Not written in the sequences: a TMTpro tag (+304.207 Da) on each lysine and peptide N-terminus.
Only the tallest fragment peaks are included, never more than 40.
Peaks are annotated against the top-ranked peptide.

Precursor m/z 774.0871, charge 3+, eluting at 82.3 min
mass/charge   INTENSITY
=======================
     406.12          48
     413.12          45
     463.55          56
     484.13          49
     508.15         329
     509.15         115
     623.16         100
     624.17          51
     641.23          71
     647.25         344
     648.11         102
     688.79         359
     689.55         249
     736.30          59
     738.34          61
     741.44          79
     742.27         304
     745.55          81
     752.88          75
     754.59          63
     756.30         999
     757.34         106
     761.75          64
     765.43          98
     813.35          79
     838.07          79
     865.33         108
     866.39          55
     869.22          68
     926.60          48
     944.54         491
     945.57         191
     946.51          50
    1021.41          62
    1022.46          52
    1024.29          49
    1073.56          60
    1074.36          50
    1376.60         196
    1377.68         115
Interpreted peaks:
| m/z | ion |
|---|---|
| 406.12 | b(1)+ |
| 508.15 | y(4)+ |
| 509.15 | y(4)+ M+1 |
| 623.16 | y(5)+ |
| 624.17 | y(5)+ M+1 |
| 641.23 | b(9)-H2O++ |
| 647.25 | b(3)+ |
| 648.11 | b(3)+ M+1 |
| 688.79 | y(12)++ |
| 736.30 | y(6)+ |
| 745.55 | y(13)++ |
| 813.35 | b(5)-H2O+ |
| 865.33 | y(7)+ |
| 866.39 | y(7)+ M+1 |
| 944.54 | b(6)+ |
| 945.57 | b(6)+ M+1 |
| 1021.41 | y(9)+ |
| 1073.56 | b(17)++ |
| 1376.60 | y(12)+ |
| 1377.68 | y(12)+ M+1 |
Shortlist:
  TLQPSLPEEGVELDPHVR: 0.99
Precursor mass error: -0.0 ppm
Protein: Dedicator of cytokinesis protein 8 (DOCK8, Q8NF50)
Residues: 102-119
Organism: Homo sapiens
Order taken from the database: L2-Q3, P4-S5, P7-E9, G10-V11, P15-V17

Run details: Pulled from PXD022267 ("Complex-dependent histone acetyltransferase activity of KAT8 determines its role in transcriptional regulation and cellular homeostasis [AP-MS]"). Sample: Homo sapiens. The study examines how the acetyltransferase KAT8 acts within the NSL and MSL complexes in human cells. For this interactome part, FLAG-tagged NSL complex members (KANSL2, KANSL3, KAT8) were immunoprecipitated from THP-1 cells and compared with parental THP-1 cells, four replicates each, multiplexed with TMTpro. Sample details: strain: THP-1; material: cells, anti-FLAG immunoprecipitate; treatment: anti-FLAG pull-down; mixed bait: parental, FLAG-KANSL2, FLAG-KANSL3, FLAG-KAT8. The digest was prepared with trypsin. Fragmentation: CID; instrument: Orbitrap Fusion Lumos. Low-resolution MS/MS; allow 0.5 m/z on fragment masses.